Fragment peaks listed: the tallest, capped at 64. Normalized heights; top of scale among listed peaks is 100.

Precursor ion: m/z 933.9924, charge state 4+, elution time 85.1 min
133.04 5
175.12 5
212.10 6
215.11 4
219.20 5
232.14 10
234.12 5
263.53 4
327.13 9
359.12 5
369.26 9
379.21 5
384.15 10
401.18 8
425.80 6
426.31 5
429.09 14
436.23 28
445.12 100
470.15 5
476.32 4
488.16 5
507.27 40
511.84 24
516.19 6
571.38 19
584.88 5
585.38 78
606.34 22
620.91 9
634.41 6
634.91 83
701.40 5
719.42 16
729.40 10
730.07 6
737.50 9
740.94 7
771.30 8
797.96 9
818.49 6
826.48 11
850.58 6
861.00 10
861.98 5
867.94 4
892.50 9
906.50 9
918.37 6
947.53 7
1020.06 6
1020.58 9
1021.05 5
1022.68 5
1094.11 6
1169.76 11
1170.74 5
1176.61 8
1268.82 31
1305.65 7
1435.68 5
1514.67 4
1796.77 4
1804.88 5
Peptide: [+304.2054]-K[+304.2054]ITAFVPNDGC[+57.0215]LNFIEENDEVLVAGFGR, probability 0.99
PTMs: an iTRAQ 8-plex tag on the N-terminus, an iTRAQ 8-plex tag on K1 and carbamidomethylation on C11
Formula: C153[13C]14H262N42[15N]2O50S
Theoretical neutral mass: 3731.9443 Da
Bonds covered: 21 of 27
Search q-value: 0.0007
Matched peaks:
133.04: imm. C(cam)
175.12: y1
212.10: PN internal
215.11: y2-NH3
232.14: y2
327.13: PND internal
359.12: END internal
369.26: b1^2
379.21: y3
384.15: PNDG internal
425.80: b2^2
436.23: y4
476.32: b3^2
488.16: EEND internal
507.27: y5
511.84: b4^2
585.38: b5^2
606.34: y6
634.91: b6^2
719.42: y7
737.50: b1
797.96: b9^2
818.49: y8
826.48: b10^2
850.58: b2
906.50: b11^2
947.53: y9
1020.06: b13^2
1020.58: b13^2+i
1022.68: b4
1169.76: b5
1170.74: b5+i
1176.61: y11
1268.82: b6
1305.65: y12

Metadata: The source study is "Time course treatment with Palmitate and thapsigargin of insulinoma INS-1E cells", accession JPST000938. The origin of the sample is Rattus rattus. Sample details: material: INS-1E insulinoma cells; strain: INS-1E. Enzymatic digestion was performed using trypsin. Instrument: LTQ Orbitrap Velos (fragmentation by HCD).